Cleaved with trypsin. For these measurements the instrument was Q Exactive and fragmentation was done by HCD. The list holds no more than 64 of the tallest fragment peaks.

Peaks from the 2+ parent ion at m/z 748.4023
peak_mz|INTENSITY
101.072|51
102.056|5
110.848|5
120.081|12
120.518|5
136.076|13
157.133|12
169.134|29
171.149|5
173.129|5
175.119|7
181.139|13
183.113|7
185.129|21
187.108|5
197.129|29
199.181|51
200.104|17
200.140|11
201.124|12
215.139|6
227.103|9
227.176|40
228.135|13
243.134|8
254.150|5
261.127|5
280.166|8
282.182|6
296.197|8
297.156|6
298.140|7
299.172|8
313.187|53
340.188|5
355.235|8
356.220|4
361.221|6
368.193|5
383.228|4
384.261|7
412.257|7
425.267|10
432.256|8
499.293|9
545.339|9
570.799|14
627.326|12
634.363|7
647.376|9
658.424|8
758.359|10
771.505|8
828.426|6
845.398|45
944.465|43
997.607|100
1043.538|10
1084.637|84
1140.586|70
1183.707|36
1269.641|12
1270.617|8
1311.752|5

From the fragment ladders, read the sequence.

The precursor has m/z 748.4023 and charge 2+, which gives a neutral mass of 1494.790 Da.

y series read C-terminus first; origin at water plus a proton (19.018):
y1 181.139: +162.121 = R(+6.02)
y3 425.267: +244.128 = a gap that fits F + P, or L/I + M (order open)
y5 627.326: +202.059 = a gap that fits A + M, or C + V, or D + S (order open)
y6 758.359: +131.033 = M
y7 845.398: +87.039 = S
y8 944.465: +99.067 = V
y9 1043.538: +99.073 = V
y10 1140.586: +97.048 = P
y11 1269.641: +129.055 = E
Step from the last y ion to MH+: 226.16 = tentatively L/I + L/I

The b series is read from the N-terminus and starts from a proton (1.007):
b2 227.176: +226.169 = tentatively L/I + L/I
b3 356.220: +129.044 = E

The steps fix <226.169>EPVVSM<202.059><244.128>R[+6.0201], where a mass stands for residues that they leave open.

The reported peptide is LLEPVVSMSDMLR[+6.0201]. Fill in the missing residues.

The gap of 226.169 is LL, calculated 226.168.
The gap of 202.059 is SD, calculated 202.059.
The gap of 244.128 is ML, calculated 244.125.
Calculated mass 1494.788 Da; observed 1494.790 Da.

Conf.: 99%
Fragment matches: {"E immonium": 102.056, "y1+": 181.139, "a2+": 199.181, "b2+": 227.176, "int. PVV": 296.197, "int. LEP": 340.188, "b3+": 356.220, "int. PVVS": 383.228, "y3+": 425.267, "y10++": 570.799, "y5+": 627.326, "y6+": 758.359, "y7+": 845.398, "y8+": 944.465, "y9+": 1043.538, "y10+": 1140.586, "y11+": 1269.641}